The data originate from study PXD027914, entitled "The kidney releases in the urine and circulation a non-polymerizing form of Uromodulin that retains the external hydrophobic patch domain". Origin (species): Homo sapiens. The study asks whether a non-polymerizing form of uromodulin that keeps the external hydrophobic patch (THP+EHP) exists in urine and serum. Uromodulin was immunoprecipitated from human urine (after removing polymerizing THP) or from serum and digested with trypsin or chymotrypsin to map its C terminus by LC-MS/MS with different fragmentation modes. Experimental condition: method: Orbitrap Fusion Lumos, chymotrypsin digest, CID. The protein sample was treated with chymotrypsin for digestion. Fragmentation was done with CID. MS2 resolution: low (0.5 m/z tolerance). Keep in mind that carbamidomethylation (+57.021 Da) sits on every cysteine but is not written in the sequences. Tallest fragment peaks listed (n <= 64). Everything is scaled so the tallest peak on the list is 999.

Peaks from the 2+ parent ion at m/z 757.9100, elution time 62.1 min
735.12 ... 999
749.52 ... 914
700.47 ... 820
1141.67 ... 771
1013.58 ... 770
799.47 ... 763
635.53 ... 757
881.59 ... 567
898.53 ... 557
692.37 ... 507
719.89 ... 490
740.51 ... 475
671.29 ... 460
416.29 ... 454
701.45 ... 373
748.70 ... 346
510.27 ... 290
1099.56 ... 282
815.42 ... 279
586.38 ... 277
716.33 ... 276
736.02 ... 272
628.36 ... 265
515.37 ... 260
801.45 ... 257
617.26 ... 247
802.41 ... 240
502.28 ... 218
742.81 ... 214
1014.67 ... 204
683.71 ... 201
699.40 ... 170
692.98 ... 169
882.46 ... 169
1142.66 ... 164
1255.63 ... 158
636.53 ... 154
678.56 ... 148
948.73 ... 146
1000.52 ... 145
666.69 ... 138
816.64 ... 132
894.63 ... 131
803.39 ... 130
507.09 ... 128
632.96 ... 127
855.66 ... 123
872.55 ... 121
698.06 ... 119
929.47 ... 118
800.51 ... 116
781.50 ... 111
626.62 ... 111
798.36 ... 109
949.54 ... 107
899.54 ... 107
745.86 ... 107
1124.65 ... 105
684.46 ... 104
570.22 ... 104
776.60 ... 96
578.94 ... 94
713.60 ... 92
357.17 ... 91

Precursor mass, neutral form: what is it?
Evaluating 2 × (m/z − 1.00728) gives 1513.805 Da.

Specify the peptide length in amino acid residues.
Residues: 13.

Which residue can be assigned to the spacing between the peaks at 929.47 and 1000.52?
The gap amounts to 71.05; the matching residue is alanine (A) at residue mass 71.04.

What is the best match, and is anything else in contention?
MNKQDVVNAVRQL
Estimated confidence: 99%

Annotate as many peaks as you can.
357.17: b3-NH3+
416.29: y3+
502.28: b4+
515.37: y4+
586.38: y5+
617.26: b5+
635.53: y11++
692.37: y12++ or b12++
699.40: b6-NH3+
700.47: y6+
701.45: y6+ iso1
716.33: b6+
748.70: prec-H2O++
798.36: b7-NH3+
799.47: y7+
800.51: y7+ iso1
815.42: b7+
898.53: y8+
899.54: y8+ iso1
929.47: b8+
1000.52: b9+
1013.58: y9+
1014.67: y9+ iso1
1099.56: b10+
1124.65: y10-NH3+
1141.67: y10+
1142.66: y10+ iso1
1255.63: b11+

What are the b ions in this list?
b4, b5, b6, b7, b8, b9, b10 and b11.